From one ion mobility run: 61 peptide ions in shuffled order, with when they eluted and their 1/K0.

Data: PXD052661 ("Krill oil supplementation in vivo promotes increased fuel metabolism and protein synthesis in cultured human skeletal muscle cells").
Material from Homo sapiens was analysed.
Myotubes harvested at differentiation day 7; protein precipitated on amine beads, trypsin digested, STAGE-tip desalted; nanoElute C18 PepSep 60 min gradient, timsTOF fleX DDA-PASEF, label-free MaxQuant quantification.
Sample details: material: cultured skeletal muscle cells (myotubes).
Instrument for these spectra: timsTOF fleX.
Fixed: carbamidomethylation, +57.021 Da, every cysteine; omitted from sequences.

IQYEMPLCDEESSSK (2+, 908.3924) RT 26.1 min; 1/K0 = 1.011
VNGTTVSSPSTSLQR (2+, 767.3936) RT 14.6 min; 1/K0 = 0.939
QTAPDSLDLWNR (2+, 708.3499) RT 30.5 min; 1/K0 = 0.909
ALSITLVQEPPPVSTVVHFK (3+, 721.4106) RT 43.7 min; 1/K0 = 0.912
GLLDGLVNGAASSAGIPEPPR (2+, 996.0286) RT 48.0 min; 1/K0 = 1.054
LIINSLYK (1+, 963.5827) RT 27.5 min; 1/K0 = 1.275
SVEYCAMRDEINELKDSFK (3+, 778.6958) RT 35.1 min; 1/K0 = 0.918
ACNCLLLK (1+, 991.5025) RT 18.4 min; 1/K0 = 1.273
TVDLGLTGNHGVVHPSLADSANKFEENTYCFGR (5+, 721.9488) RT 33.8 min; 1/K0 = 0.930
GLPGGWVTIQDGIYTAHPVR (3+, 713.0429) RT 37.4 min; 1/K0 = 0.874
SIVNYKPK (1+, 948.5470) RT 9.7 min; 1/K0 = 1.269
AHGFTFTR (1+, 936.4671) RT 12.5 min; 1/K0 = 1.268
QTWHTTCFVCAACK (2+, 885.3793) RT 19.4 min; 1/K0 = 0.988
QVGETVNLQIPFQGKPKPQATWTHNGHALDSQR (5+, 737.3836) RT 26.9 min; 1/K0 = 0.940
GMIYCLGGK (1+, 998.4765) RT 21.8 min; 1/K0 = 1.275
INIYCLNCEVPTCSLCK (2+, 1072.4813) RT 35.8 min; 1/K0 = 1.089
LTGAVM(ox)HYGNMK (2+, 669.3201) RT 10.7 min; 1/K0 = 0.889
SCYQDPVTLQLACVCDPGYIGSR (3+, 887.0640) RT 41.2 min; 1/K0 = 0.881
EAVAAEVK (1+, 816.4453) RT 8.9 min; 1/K0 = 1.189
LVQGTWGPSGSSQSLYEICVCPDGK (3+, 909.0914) RT 37.8 min; 1/K0 = 0.955
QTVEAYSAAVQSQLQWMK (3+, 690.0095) RT 39.6 min; 1/K0 = 0.891
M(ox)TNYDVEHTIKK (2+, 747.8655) RT 9.8 min; 1/K0 = 0.927
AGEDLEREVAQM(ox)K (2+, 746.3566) RT 16.2 min; 1/K0 = 0.915
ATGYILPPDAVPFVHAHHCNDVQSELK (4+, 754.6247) RT 31.5 min; 1/K0 = 0.889
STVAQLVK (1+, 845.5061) RT 14.8 min; 1/K0 = 1.223
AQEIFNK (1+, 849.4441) RT 11.1 min; 1/K0 = 1.207
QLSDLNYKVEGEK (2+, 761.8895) RT 17.1 min; 1/K0 = 0.943
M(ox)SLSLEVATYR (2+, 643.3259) RT 27.2 min; 1/K0 = 0.874
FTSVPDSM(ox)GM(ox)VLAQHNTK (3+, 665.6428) RT 30.5 min; 1/K0 = 0.869
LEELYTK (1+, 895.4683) RT 14.0 min; 1/K0 = 1.254
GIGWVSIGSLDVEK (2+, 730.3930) RT 42.1 min; 1/K0 = 0.924
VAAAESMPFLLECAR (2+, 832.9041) RT 39.4 min; 1/K0 = 0.953
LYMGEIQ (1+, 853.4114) RT 26.4 min; 1/K0 = 1.224
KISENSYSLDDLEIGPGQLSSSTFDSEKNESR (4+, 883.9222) RT 35.3 min; 1/K0 = 0.996
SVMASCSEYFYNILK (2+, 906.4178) RT 42.3 min; 1/K0 = 1.014
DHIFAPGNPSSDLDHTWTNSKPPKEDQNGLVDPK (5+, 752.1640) RT 26.6 min; 1/K0 = 0.921
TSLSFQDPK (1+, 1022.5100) RT 17.1 min; 1/K0 = 1.275
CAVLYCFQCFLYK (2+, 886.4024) RT 48.0 min; 1/K0 = 1.003
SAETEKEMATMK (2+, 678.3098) RT 8.7 min; 1/K0 = 0.898
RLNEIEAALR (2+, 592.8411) RT 19.2 min; 1/K0 = 0.860
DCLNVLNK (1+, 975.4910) RT 19.5 min; 1/K0 = 1.274
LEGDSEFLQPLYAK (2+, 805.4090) RT 35.6 min; 1/K0 = 0.985
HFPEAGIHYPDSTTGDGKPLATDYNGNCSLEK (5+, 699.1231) RT 24.9 min; 1/K0 = 0.907
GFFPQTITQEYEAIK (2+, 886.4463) RT 41.3 min; 1/K0 = 1.035
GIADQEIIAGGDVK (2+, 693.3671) RT 24.4 min; 1/K0 = 0.887
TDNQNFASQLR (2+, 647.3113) RT 16.7 min; 1/K0 = 0.855
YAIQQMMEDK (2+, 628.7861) RT 24.0 min; 1/K0 = 0.862
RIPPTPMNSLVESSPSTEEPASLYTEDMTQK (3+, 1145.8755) RT 36.5 min; 1/K0 = 1.028
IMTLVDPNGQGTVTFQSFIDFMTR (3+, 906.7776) RT 62.3 min; 1/K0 = 0.920
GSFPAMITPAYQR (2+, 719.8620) RT 30.9 min; 1/K0 = 0.911
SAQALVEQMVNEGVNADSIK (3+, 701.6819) RT 42.2 min; 1/K0 = 0.864
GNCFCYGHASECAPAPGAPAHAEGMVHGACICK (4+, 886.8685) RT 21.1 min; 1/K0 = 0.965
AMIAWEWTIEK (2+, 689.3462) RT 42.1 min; 1/K0 = 0.886
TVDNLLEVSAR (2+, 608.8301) RT 26.8 min; 1/K0 = 0.852
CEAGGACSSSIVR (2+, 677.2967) RT 10.7 min; 1/K0 = 0.862
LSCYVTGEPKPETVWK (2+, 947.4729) RT 24.0 min; 1/K0 = 1.079
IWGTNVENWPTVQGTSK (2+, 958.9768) RT 33.8 min; 1/K0 = 1.019
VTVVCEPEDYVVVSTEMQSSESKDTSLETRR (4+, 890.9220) RT 31.4 min; 1/K0 = 0.976
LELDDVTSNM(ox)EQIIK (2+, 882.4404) RT 31.7 min; 1/K0 = 0.988
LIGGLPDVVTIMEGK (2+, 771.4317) RT 52.8 min; 1/K0 = 0.928
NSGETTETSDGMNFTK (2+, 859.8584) RT 15.6 min; 1/K0 = 0.978